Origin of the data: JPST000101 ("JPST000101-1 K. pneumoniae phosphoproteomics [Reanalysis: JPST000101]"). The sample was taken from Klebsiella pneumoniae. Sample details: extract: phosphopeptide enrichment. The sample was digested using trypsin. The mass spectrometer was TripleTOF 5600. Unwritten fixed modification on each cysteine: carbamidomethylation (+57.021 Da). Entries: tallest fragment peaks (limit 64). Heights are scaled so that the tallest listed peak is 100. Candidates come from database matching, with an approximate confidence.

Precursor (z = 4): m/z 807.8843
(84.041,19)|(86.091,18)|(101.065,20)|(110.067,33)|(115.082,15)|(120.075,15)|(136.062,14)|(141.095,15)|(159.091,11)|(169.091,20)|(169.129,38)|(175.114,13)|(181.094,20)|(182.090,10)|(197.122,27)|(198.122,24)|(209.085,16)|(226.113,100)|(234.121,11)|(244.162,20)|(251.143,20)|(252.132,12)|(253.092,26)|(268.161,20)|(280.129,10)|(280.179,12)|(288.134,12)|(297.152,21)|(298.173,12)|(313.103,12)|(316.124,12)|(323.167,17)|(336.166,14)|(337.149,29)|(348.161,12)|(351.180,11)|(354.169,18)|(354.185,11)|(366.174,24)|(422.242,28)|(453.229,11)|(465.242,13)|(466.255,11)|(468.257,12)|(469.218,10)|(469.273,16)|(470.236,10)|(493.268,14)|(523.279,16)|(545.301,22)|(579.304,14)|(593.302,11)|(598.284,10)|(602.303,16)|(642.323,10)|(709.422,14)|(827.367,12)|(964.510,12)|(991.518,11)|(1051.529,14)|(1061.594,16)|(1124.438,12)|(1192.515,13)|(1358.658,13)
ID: EWLHDSQMDLHDIHIGYSSGTFNLQER
Estimated probability: 60%
Other contenders: none
Assignments:
- imm W, 159.091
- a2, 288.134
- b2, 316.124
- y4, 545.301
- y5-NH3, 642.323
- y9, 1051.529
- b9-H2O, 1124.438
- y12, 1358.658